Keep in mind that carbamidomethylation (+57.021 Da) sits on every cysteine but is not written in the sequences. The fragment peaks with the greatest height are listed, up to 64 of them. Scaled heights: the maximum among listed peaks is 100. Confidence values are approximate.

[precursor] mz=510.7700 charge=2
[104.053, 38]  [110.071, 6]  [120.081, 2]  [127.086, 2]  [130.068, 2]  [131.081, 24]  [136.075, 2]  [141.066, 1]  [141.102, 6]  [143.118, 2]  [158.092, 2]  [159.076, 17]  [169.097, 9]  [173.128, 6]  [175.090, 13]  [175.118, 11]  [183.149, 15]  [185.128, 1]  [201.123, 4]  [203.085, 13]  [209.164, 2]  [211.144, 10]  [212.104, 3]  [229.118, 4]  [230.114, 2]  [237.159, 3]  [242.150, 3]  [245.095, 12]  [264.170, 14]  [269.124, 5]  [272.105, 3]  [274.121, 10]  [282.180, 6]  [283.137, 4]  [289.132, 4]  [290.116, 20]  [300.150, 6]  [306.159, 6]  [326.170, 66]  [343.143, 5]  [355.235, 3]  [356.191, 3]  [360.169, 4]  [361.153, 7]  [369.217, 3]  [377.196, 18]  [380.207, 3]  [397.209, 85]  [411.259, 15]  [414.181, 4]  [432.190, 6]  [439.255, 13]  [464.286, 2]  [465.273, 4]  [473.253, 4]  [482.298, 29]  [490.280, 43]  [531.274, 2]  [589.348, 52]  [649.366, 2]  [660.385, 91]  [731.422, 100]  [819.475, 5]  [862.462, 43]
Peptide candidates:
1. SAMAAVLAMR: 99%
Modifications: none; Elemental formula: C42H77N13O12S2; Calculated monoisotopic mass: 1019.5256 Da; Precursor mass error: -0.2 ppm; Share of listed intensity explained: 60%; Cleavages seen: 8 of 9; Observed mass: 1019.525 Da; Order not fixed by the main ion series: S1-A2
Interpreted peaks: immonium M 104.053, a2 131.081, b2-H2O 141.066, y1-NH3 158.092, b2 159.076, int. AM-CO 175.090, y1 175.118, int. LA 185.128, int. AM 203.085, int. AAV 242.150, b3-H2O 272.105, int. AMA 274.121, y2-NH3 289.132, b3 290.116, y2 306.159, b4-H2O 343.143, int. AAVL 355.235, y3-NH3 360.169, b4 361.153, y3 377.196, b5-H2O 414.181, b5 432.190, y4-NH3 473.253, y4 490.280, y5 589.348, y6 660.385, y7 731.422, y8 862.462

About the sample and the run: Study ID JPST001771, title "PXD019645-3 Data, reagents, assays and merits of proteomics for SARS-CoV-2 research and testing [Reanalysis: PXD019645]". The sample: material: cells. Proteins were proteolysed with trypsin. Acquisition instrument: Orbitrap Fusion Lumos.